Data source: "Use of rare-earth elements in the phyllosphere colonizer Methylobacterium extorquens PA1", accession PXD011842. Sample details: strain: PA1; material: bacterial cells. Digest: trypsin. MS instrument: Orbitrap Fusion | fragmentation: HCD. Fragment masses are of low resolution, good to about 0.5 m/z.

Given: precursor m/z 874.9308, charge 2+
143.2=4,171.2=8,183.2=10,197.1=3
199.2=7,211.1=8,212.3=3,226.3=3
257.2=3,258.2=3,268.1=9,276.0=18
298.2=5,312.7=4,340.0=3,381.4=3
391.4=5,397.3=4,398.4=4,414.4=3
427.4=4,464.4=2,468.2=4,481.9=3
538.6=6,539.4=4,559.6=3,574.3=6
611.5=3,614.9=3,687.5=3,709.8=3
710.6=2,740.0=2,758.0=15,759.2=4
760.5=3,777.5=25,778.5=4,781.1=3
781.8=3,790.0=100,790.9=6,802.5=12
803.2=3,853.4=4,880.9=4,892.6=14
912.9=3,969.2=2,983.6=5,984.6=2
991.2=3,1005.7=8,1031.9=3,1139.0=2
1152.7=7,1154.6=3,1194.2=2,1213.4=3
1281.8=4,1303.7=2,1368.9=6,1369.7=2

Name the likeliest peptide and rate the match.
AVPLSEM[Oxidation]IDPAAFDTR
Assignment confidence: secure

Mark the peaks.
143.2 → a2
171.2 → b2
268.1 → b3
276.0 → y2
381.4 → b4
391.4 → y3
538.6 → y4
760.5 → y7-NH3
777.5 → y7
778.5 → y7 isotope
790.0 → y14²⁺
892.6 → y8
1005.7 → y9
1152.7 → y10
1281.8 → y11
1368.9 → y12
1369.7 → y12 isotope

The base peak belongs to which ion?
m/z 790.0 is due to y14²⁺, that is, the last 14 residues (PLSEMIDPAAFDTR), charge 2+.

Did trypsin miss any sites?
Zero missed sites.